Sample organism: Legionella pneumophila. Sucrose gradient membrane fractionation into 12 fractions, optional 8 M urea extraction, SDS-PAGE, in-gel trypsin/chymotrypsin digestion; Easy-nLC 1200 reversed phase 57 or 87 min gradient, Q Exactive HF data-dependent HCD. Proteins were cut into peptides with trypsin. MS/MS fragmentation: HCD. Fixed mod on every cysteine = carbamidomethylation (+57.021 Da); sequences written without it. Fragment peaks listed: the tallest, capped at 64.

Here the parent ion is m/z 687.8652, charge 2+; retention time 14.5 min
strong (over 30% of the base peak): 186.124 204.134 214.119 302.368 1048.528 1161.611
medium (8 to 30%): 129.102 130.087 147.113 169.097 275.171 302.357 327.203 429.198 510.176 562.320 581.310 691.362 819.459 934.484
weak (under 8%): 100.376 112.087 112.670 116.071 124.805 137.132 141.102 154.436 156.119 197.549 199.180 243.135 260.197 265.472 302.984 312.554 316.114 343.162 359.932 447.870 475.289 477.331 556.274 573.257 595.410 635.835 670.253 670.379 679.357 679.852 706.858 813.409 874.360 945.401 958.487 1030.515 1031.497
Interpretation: NVINDKESSIAGK (prob. 0.99)
Modified residues: none
Mass error: +0.6 ppm
Cleavage: one end was not made by the enzyme
Order taken from the database: N1-V2, S9-I10
Marked peaks:
129.102 y1-H2O
130.087 y1-NH3
147.113 y1
186.124 a2
204.134 y2
214.119 b2
275.171 y3
327.203 b3
343.162 int(IND)
475.289 y5
556.274 b5
562.320 y6
581.310 y11^2
679.357 precursor-NH3^2
691.362 y7
813.409 b7
819.459 y8
934.484 y9
1030.515 y10-H2O
1031.497 y10-NH3
1048.528 y10
1161.611 y11